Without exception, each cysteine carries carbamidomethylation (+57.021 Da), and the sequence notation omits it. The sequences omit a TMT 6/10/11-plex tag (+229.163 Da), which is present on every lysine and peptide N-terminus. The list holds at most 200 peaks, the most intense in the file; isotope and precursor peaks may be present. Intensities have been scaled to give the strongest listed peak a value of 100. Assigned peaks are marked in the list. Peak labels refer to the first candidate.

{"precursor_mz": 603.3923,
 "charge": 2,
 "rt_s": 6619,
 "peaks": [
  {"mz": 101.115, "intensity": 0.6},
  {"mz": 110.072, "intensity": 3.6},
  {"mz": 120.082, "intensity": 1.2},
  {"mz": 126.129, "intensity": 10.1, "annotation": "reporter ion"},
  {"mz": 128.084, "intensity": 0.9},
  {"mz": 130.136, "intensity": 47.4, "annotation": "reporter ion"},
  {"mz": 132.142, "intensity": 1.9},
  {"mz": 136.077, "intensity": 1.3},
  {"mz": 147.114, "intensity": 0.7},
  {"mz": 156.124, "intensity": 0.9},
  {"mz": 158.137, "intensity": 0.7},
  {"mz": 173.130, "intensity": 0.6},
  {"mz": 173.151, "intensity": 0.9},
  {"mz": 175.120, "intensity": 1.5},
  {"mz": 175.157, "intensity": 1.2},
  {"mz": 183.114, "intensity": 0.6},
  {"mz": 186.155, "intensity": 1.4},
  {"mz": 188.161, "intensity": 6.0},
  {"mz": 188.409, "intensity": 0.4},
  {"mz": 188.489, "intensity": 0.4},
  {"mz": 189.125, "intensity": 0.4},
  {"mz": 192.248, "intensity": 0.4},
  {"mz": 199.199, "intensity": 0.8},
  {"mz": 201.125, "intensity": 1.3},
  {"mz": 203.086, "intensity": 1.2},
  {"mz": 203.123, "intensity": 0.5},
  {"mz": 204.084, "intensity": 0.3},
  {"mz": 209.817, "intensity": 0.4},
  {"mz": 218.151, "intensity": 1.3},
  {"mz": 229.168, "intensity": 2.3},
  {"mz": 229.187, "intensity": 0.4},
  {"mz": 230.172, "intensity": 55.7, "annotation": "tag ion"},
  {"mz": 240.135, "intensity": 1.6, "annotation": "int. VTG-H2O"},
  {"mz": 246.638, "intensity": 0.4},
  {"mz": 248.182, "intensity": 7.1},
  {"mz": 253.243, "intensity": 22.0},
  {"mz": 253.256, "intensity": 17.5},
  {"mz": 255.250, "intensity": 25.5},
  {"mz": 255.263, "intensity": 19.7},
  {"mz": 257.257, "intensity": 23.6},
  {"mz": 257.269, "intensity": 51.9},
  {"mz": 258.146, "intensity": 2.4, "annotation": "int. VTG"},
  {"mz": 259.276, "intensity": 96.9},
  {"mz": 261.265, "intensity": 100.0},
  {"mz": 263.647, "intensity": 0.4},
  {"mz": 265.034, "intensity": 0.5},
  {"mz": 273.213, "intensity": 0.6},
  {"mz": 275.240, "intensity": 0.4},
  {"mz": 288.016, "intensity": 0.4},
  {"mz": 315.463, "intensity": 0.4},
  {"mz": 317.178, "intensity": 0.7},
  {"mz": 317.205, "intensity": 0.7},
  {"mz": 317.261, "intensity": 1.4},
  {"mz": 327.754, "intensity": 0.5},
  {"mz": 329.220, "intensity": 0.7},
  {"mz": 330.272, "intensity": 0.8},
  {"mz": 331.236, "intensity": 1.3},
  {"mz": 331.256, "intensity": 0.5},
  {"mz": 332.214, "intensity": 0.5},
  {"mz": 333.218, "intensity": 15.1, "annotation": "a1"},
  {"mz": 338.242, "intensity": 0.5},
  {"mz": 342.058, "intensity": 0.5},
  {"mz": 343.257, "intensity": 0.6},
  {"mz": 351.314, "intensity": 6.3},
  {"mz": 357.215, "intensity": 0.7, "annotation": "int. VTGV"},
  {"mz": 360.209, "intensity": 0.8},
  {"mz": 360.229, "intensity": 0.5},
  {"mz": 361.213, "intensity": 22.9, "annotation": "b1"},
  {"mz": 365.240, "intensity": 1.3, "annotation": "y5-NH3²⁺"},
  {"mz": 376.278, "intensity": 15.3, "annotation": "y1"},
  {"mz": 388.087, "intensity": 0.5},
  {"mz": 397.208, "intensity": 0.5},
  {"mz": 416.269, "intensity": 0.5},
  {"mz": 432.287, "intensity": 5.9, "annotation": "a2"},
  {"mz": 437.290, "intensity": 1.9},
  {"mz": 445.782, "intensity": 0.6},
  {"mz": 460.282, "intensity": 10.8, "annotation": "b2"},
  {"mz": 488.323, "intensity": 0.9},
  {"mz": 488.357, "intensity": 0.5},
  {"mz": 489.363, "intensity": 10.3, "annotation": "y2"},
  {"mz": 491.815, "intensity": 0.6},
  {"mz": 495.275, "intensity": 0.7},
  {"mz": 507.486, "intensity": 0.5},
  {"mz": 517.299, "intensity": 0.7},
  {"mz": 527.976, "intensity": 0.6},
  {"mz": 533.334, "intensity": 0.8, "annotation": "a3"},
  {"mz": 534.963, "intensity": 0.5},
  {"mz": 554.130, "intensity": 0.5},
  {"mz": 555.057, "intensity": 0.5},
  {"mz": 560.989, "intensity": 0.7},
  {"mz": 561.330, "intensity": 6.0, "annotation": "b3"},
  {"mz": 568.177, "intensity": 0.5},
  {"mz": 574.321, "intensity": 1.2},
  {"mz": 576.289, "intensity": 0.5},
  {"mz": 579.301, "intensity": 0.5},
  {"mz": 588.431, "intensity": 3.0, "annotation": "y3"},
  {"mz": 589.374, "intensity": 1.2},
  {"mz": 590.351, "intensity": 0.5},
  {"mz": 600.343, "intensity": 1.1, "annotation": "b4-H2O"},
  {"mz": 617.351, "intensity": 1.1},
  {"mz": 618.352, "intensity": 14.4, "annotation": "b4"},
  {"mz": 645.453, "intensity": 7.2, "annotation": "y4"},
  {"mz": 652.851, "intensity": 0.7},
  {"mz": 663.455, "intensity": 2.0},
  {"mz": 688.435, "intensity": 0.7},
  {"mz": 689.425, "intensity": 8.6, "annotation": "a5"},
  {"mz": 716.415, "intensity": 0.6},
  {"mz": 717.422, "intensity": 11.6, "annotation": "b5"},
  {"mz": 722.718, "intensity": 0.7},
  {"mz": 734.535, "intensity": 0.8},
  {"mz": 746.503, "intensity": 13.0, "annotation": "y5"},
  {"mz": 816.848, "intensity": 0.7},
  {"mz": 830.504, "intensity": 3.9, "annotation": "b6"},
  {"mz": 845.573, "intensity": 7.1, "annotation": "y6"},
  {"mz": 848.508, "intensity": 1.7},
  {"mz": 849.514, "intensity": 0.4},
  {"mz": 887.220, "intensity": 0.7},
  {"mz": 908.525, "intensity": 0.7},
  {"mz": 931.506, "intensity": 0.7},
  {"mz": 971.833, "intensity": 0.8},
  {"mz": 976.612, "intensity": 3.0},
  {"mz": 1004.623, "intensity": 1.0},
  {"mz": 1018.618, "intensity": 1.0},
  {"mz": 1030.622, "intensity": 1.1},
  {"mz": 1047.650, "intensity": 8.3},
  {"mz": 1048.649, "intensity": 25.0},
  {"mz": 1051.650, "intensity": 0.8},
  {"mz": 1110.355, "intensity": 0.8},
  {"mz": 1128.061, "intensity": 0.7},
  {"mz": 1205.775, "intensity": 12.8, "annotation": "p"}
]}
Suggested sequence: MVTGVLK (99%)
Modifications: only the fixed ones
Calculated monoisotopic mass: 1204.7619 Da
Explained intensity: 37%
Bonds covered: 6 of 6
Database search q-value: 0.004
Source protein: Uncharacterized protein (MGAL_10B026695, A0A8B6EWP1)
Taxon: Mytilus galloprovincialis
Observed mass: 1204.770 Da

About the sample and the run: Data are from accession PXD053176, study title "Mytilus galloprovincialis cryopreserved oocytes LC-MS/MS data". The analysed material came from Mytilus galloprovincialis. The sample: material: oocytes; multiplexed conditions: seawater control, DMSO 1.5 M, ethylene glycol 1.5 M, each cryoprotectant with flash freezing or monitored slow freezing; fraction: 8. Protein digestion was performed with trypsin. Which instrument? LTQ Orbitrap Elite.